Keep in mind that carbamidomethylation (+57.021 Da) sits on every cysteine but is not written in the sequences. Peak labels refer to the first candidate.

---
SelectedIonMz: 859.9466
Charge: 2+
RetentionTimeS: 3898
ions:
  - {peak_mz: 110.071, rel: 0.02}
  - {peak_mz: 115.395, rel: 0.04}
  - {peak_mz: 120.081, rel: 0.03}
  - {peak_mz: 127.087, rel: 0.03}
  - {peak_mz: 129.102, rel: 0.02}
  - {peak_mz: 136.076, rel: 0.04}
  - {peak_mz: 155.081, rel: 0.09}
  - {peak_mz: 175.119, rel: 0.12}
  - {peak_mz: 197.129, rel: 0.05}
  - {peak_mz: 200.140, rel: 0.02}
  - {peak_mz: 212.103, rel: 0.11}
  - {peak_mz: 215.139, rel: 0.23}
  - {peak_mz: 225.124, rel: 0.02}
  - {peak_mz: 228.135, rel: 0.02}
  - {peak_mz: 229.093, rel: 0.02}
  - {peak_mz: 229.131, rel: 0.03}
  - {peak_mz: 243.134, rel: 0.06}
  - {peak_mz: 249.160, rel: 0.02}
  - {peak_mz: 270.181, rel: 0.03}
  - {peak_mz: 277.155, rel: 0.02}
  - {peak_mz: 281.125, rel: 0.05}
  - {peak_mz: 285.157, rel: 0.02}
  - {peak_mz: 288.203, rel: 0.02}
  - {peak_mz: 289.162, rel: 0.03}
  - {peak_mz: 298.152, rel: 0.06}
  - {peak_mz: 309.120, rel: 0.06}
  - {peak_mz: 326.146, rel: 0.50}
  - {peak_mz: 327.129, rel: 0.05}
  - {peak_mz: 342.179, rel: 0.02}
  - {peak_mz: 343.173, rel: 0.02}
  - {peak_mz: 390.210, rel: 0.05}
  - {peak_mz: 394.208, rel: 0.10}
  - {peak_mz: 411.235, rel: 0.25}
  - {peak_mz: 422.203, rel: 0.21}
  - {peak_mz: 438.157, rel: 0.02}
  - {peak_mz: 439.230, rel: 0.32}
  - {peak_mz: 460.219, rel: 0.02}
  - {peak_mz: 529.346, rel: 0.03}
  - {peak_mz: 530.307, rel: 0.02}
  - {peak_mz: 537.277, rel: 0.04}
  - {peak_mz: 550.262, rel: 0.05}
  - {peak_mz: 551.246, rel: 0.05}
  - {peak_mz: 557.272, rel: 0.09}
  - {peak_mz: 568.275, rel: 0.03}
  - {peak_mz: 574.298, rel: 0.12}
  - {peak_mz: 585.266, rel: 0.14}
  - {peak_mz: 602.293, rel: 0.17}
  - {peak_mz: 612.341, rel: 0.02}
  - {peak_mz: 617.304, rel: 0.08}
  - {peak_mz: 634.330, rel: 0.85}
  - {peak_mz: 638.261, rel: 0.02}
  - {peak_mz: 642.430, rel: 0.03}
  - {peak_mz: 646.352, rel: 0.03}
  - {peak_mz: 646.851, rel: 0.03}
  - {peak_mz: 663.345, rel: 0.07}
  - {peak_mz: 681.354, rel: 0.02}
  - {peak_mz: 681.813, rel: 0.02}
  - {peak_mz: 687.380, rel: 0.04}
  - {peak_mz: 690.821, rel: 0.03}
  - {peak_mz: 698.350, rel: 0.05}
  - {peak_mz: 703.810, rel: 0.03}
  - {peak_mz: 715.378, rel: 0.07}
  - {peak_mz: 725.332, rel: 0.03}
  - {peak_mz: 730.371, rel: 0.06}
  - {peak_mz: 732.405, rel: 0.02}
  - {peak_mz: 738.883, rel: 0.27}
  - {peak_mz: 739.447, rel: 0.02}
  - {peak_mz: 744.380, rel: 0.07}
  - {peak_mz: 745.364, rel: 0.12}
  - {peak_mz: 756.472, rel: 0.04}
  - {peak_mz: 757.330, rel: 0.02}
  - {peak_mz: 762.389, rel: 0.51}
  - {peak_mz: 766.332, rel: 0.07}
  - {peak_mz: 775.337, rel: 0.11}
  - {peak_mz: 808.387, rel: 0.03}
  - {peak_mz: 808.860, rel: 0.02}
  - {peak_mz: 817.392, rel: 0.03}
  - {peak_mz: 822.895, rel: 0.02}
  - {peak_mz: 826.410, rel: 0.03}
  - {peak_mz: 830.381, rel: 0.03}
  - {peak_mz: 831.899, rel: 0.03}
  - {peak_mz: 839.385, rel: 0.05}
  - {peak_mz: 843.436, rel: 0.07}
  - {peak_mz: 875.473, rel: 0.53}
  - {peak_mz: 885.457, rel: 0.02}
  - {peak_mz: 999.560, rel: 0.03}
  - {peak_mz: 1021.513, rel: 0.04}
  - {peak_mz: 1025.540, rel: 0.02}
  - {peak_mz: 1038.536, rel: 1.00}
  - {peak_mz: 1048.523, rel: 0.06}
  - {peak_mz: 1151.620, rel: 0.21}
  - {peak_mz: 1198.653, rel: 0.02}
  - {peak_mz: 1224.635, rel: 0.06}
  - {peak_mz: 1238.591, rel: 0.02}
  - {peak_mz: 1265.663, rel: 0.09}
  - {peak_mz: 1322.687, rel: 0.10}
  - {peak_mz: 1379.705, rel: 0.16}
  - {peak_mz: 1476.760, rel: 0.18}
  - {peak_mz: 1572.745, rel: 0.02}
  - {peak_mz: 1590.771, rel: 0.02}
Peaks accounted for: 120.08 F immonium, 127.09 int PG-CO, 136.08 Y immonium, 155.08 int PG, 175.12 y1, 200.14 int NI-CO, 212.10 int PGG, 215.14 a2, 225.12 b2-H2O, 228.14 int NI, 229.09 int GGN, 243.13 b2, 249.16 int IY-CO, 277.16 int IY, 285.16 int GNI, 289.16 y2, 326.15 int PGGN, 342.18 int GGNI, 390.21 y3, 439.23 int PGGNI, 460.22 int PFTN, 537.28 y4, 550.26 b6-H2O, 551.25 b6-NH3, 568.28 b6, 602.29 int PGGNIY, 617.30 y5-NH3, 634.33 y5, 663.35 b7-H2O, 681.35 b7, 730.37 y13-NH3^2, 738.88 y13^2, 744.38 y6-H2O, 745.36 y6-NH3, 762.39 y6, 826.41 b8-H2O, 875.47 y7, 1021.51 y8-NH3, 1038.54 y8, 1151.62 y9, 1265.66 y10, 1322.69 y11, 1379.71 y12, 1476.76 y13
First choice: ELPGGNIYIQPFTNR
Match confidence: 99%
PTMs: none; Formula: C78H119N21O23; Explained intensity: 71%; Cleavages seen: 13 of 14; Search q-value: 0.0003; Observed mass: 1717.879 Da

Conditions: Proteins were digested with trypsin. Mass spectrometer Orbitrap Exploris 480, fragmentation HCD.